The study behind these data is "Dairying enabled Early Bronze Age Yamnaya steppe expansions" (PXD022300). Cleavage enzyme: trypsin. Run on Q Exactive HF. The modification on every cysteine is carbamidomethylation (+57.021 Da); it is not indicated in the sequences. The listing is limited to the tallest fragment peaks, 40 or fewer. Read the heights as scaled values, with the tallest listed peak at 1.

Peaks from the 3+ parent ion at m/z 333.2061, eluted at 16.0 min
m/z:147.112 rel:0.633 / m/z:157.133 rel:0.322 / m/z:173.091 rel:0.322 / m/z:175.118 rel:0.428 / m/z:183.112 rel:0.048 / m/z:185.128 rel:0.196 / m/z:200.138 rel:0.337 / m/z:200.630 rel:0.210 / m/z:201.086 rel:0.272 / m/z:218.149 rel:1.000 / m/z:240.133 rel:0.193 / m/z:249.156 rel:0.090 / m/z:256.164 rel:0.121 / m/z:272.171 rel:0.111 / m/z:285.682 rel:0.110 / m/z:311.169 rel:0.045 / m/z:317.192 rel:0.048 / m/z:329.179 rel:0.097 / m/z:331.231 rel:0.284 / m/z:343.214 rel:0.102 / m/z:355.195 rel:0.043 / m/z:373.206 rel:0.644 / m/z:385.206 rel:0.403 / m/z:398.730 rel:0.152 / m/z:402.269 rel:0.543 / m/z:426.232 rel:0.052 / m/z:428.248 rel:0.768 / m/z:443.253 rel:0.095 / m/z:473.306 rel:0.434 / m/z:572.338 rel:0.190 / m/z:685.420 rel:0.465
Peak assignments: y1 at 147.112 | internal AI-CO at 157.133 | b2-NH3 at 183.112 | internal AI at 185.128 | b2 at 200.138 | y2 at 218.149 | internal PAA at 240.133 | internal AAI at 256.164 | y6²⁺ at 285.682 | b3-H2O at 311.169 | b3 at 329.179 | y3 at 331.231 | y4 at 402.269 | b4 at 428.248 | y5 at 473.306
Best candidate: AKEVPAAIAK
Conf.: 99%
Mods: none; Calculated mass: 996.5968 Da; Share of listed intensity explained: 59%; Bond coverage: 8 of 9; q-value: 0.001; Measured neutral mass: 996.596 Da